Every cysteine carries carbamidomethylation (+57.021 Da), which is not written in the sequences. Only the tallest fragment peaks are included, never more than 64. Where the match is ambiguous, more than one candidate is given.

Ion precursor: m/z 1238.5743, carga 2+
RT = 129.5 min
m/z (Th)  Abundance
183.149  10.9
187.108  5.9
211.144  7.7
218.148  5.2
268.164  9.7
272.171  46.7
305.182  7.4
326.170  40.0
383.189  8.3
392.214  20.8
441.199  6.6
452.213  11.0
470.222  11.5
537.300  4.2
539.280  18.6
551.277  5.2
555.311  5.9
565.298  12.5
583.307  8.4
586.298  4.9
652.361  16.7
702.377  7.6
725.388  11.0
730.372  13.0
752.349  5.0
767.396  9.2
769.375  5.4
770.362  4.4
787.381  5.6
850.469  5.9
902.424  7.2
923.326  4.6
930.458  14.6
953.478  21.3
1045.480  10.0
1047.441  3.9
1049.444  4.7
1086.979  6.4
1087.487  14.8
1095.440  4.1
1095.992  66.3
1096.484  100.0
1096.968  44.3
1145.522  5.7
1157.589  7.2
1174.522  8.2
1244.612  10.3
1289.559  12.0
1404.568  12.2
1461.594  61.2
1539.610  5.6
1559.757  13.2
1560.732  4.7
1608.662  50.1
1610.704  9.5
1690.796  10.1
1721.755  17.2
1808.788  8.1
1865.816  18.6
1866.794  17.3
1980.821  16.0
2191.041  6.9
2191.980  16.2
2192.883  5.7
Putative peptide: VSVPLDGSLFGDDEDYDLFSSAK
Confidence: 0.99
Modifications: none
Monoisotopic mass: 2475.1329 Da
Precursor error: +0.5 ppm
Matched intensity: 64%
Backbone bonds with an ion: 19 of 22
Source protein: WASH complex subunit 2 (Washc2, Q91Y25)
Position in protein: 846-868
Observed mass: 2475.134 Da
Marked peaks: internal PL-CO (183.149) | b2 (187.108) | internal PL (211.144) | y2 (218.148) | b3-H2O (268.164) | y3 (305.182) | internal PLD (326.170) | internal PLDG (383.189) | y4 (392.214) | internal PLDGS (470.222) | y5 (539.280) | internal PLDGSL (583.307) | y6 (652.361) | y7 (767.396) | b9-H2O (850.469) | y8 (930.458) | y9 (1045.480) | y20-H2O^2+ (1086.979) | y20-NH3^2+ (1087.487) | y20^2+ (1095.992) | y20^2+ isotope (1096.484) | y21^2+ (1145.522) | y10 (1174.522) | y11 (1289.559) | y12 (1404.568) | y13 (1461.594) | y14 (1608.662) | y15 (1721.755) | y16 (1808.788) | y17 (1865.816) | y18 (1980.821)

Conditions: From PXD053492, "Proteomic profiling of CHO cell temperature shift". Organism: Cricetulus griseus. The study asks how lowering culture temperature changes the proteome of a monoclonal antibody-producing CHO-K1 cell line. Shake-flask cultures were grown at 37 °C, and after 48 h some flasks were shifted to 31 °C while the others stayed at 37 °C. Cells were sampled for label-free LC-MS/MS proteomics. The sample: strain: CHO-K1 (monoclonal antibody producing); material: cells; medium: SFM-II; treatment: temperature shift to 31 °C. The protein sample was treated with trypsin for digestion. Acquired on Orbitrap Eclipse with HCD.